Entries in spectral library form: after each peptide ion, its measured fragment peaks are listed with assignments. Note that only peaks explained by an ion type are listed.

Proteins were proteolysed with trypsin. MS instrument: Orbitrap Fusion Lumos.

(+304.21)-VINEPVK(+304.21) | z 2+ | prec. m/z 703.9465
[305.214,20%] whole tag | [357.176,1%] INE internal | [376.287,27%] a1 | [404.282,74%] b1 | [451.319,46%] y1
[489.370,3%] a2 | [517.365,28%] b2 | [550.387,5%] y2 | [603.413,3%] a3 | [629.430,2%] y3-H2O
[631.408,27%] b3 | [647.440,100%] y3 | [694.939,4%] prec-H2O++ | [695.433,9%] prec-NH3++ | [732.459,15%] a4
[758.471,10%] y4-H2O | [760.451,62%] b4 | [776.481,14%] y4 | [857.506,6%] b5 | [872.517,1%] y5-H2O
[873.495,3%] y5-NH3 | [890.525,25%] y5 | [928.577,5%] a6 | [956.571,16%] b6 | [985.594,3%] y6-H2O
[1003.608,31%] y6
Certainty: high

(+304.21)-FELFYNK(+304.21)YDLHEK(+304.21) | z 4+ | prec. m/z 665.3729
[110.071,35%] imm(H) | [136.076,25%] imm(Y) | [251.150,11%] LH internal | [305.214,28%] whole tag | [359.214,60%] y3++
[380.194,5%] LHE internal | [415.756,35%] y4++ | [424.288,5%] a1 | [451.320,100%] y1 | [452.283,11%] b1
[473.270,6%] y5++ | [552.320,6%] y8+++ | [562.349,10%] y2-H2O | [580.362,81%] y2 | [581.320,36%] b2
[694.410,57%] b3 | [711.404,8%] K(+304.21)YD internal | [717.421,32%] y3 | [775.946,19%] b7++ | [825.445,14%] NK(+304.21)YD internal
[830.505,17%] y4 | [841.476,53%] b4 | [909.506,9%] y9++ | [914.992,68%] b9++ | [945.537,14%] y5
[971.531,14%] b10++ | [1004.543,12%] b5 | [1108.593,10%] y6 | [1118.586,9%] b6
Certainty: high

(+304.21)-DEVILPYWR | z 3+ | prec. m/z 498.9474
[159.092,3%] imm(W) | [175.119,9%] y1 | [233.128,7%] PY-CO internal | [261.123,8%] PY internal | [311.160,15%] y4++
[322.155,2%] YW-CO internal | [344.171,12%] y2-NH3 | [350.149,3%] YW internal | [361.198,9%] y2 | [420.241,14%] b1
[447.203,2%] PYW internal | [507.234,2%] y3-NH3 | [521.289,10%] a2 | [524.261,20%] y3 | [549.283,67%] b2
[603.303,2%] y4-H2O | [604.286,9%] y4-NH3 | [620.357,18%] a3 | [621.313,100%] y4 | [648.352,93%] b3
[717.372,2%] y5-NH3 | [733.441,6%] a4 | [734.396,22%] y5 | [761.436,35%] b4 | [847.480,8%] y6
[874.523,2%] b5
Certainty: high